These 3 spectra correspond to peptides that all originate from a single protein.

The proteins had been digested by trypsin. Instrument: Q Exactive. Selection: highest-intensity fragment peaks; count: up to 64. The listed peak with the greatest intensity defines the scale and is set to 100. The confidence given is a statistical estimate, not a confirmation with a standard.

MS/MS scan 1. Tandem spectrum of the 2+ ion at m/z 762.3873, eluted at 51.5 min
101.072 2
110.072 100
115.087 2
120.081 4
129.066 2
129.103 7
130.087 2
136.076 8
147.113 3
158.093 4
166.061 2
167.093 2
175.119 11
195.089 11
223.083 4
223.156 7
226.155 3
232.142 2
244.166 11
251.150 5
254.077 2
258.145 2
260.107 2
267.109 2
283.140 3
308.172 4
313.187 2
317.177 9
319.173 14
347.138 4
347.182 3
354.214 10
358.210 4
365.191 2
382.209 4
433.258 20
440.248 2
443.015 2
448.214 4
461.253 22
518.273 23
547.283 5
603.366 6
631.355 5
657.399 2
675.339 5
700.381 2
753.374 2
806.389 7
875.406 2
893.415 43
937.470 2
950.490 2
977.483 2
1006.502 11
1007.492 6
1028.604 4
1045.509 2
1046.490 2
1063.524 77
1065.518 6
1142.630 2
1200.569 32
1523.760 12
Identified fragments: 110.072 [immonium H] | 1063.524 [y10] | 893.415 [y8] | 1200.569 [y11] | 518.273 [b5] | 461.253 [b4] | 433.258 [a4] | 319.173 [y3] | 1523.760 [precursor] | 1006.502 [y9] | 175.119 [y1] | 195.089 [internal HG] | 223.156 [internal LH-CO] | 806.389 [y7] | 603.366 [a6] | 251.150 [internal LH] | 631.355 [b6] | 547.283 [y5] | 675.339 [y6] | 347.138 [internal SMQ] | 448.214 [y4] | 308.172 [internal LHG] | 158.093 [y1-NH3] | 977.483 [b9] | 1045.509 [y10-H2O] | 700.381 [b7-H2O] | 1046.490 [y10-NH3] | 232.142 [y2] | 101.072 [immonium Q] | 260.107 [internal MQ] | 258.145 [internal GIS] | 753.374 [precursor-H2O 2+] | 167.093 [internal HG-CO] | 875.406 [y8-H2O]
Proposed sequence: [Gln->pyro-Glu]-QVLHGISMQVESGR [99%]

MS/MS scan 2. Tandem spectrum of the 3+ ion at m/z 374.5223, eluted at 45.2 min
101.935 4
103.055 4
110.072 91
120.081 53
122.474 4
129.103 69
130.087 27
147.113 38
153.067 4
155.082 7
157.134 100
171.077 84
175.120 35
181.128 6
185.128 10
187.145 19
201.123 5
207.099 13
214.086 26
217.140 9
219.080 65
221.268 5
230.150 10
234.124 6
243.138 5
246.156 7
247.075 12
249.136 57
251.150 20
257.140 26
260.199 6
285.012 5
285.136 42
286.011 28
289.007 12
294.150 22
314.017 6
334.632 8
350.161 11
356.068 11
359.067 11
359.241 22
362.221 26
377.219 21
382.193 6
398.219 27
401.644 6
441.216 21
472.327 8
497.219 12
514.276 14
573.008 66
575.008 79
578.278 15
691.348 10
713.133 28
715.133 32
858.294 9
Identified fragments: 157.134 [a2] | 110.072 [immonium H] | 129.103 [y1-H2O] | 120.081 [immonium F] | 147.113 [y1] | 398.219 [internal LHF] | 130.087 [y1-NH3] | 294.150 [y2] | 441.216 [y3] | 377.219 [y3-CH4SO] | 578.278 [y4] | 514.276 [y4-CH4SO] | 497.219 [internal DMLH] | 691.348 [y5] | 230.150 [y2-CH4SO] | 185.128 [b2] | 382.193 [internal MLH]
Proposed sequence: ALDMLHFM[Oxidation]K [99%]

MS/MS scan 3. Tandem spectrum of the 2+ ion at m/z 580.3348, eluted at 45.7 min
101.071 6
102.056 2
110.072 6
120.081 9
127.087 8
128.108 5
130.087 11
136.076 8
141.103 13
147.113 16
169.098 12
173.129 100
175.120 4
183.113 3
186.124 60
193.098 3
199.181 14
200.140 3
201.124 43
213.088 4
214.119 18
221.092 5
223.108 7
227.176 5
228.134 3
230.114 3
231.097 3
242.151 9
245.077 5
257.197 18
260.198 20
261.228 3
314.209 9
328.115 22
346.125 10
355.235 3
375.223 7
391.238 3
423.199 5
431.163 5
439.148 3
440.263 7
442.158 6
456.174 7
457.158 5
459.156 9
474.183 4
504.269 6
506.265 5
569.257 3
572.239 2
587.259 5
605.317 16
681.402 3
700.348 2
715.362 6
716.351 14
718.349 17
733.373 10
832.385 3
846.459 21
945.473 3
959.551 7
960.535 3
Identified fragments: 173.129 [a2] | 201.124 [b2] | 328.115 [internal TED-H2O] | 846.459 [y7] | 260.198 [y2] | 147.113 [y1] | 605.317 [y5] | 716.351 [y6-NH3] | 199.181 [internal II-CO] | 130.087 [y1-NH3] | 346.125 [internal TED] | 733.373 [y6] | 242.151 [internal LQ] | 314.209 [b3] | 375.223 [y3] | 959.551 [y8] | 504.269 [y4] | 715.362 [y6-H2O] | 101.071 [immonium Q] | 227.176 [internal II] | 245.077 [internal ED] | 213.088 [internal TE-H2O] | 474.183 [internal QTED] | 355.235 [internal ILQ] | 231.097 [internal TE] | 183.113 [b2-H2O] | 230.114 [internal QT] | 102.056 [immonium E]
Proposed sequence: SIILQTEDLK [99%]
Another precursor seems to contribute: NVINPDDMIK/2 at m/z 579.80, with 214.119 [b2] | 391.238 [y3] | 506.265 [y4] | 718.349 [y6] | 832.385 [y7] | 945.473 [y8]

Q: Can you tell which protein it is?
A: ABC transporter ATP-binding protein (FUT82_10525, A0A0B7GYV7, Treponema phagedenis).

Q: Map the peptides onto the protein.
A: SIILQTEDLK (2-11), QVLHGISMQVESGR (18-31), ALDMLHFMK (110-118).

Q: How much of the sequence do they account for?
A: 33 of its 232 residues (14%).